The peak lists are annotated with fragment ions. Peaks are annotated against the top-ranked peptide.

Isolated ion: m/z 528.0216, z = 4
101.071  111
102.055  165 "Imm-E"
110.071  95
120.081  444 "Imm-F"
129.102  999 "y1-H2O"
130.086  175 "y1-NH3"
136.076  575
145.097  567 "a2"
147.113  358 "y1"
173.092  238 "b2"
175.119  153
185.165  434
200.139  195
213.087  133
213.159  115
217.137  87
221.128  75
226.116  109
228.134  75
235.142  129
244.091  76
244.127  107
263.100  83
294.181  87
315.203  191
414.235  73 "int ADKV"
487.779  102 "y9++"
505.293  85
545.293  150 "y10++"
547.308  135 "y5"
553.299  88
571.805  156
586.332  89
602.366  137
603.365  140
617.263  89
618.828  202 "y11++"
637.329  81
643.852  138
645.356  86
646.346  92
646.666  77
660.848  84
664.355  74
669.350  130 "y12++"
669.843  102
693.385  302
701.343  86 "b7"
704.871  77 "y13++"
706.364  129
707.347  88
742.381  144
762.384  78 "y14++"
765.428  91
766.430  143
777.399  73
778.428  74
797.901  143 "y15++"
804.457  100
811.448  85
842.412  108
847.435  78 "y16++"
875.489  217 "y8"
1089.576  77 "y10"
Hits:
#1 TADKVADATFDVAEKADTLK, 99%
Mods: none | Calculated mass: 2108.0637 Da

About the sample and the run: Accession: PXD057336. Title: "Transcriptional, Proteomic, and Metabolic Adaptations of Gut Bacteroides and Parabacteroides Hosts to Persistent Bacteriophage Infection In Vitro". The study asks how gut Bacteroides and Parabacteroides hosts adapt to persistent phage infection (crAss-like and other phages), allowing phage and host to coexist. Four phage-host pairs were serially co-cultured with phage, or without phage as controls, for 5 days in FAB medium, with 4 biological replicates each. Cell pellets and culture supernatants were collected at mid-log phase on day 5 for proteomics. Proteins were subjected to digestion with trypsin. The fragmentation method was HCD, and the measurements were made on Orbitrap Exploris 480.